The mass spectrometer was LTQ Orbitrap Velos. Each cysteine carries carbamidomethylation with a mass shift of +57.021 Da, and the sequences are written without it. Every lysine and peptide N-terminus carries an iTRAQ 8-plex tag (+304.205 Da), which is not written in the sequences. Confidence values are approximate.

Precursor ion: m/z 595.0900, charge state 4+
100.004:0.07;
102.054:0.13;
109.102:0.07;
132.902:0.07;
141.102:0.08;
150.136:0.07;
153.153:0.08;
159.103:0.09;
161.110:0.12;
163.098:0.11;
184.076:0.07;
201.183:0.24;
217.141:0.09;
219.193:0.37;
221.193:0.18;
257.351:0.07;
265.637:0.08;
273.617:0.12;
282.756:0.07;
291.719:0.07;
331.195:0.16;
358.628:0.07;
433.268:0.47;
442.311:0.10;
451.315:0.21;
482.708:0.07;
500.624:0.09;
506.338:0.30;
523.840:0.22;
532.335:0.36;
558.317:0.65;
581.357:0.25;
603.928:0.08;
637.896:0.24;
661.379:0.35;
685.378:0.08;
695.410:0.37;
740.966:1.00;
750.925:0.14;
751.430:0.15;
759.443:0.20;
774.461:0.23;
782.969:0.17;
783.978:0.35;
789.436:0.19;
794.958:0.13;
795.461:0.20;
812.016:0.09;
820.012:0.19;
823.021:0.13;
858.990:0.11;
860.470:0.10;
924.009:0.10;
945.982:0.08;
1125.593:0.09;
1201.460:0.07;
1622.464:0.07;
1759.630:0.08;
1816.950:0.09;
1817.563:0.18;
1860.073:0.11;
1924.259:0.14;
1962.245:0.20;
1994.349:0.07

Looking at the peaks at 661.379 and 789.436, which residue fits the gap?
The interval measures 128.057 and matches glutamine (Q), residue mass 128.059.

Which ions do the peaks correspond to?
b1 433.27, y6²⁺ 695.41, b2 532.34, b3 661.38, y4²⁺ 581.36, y5²⁺ 637.90, y3²⁺ 523.84, y1 451.32, y7²⁺ 759.44, y8²⁺ M+1 795.46, b4 789.44, y7-NH3²⁺ M+1 751.43, y7-NH3²⁺ 750.93, y8²⁺ 794.96, Imm-E 102.05, y9²⁺ 858.99, b5 860.47, y2²⁺ 442.31

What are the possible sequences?
QVEQAQDIDYKK
P(correct): 0.99

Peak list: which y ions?
y1, y2, y3, y4, y5, y6, y7, y8 and y9.

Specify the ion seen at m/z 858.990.
What appears at m/z 858.990 is y9²⁺, namely the last 9 residues (QAQDIDYKK), charge 2+.

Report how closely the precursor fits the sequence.
Calc. m/z 595.0927, error -4.5 ppm.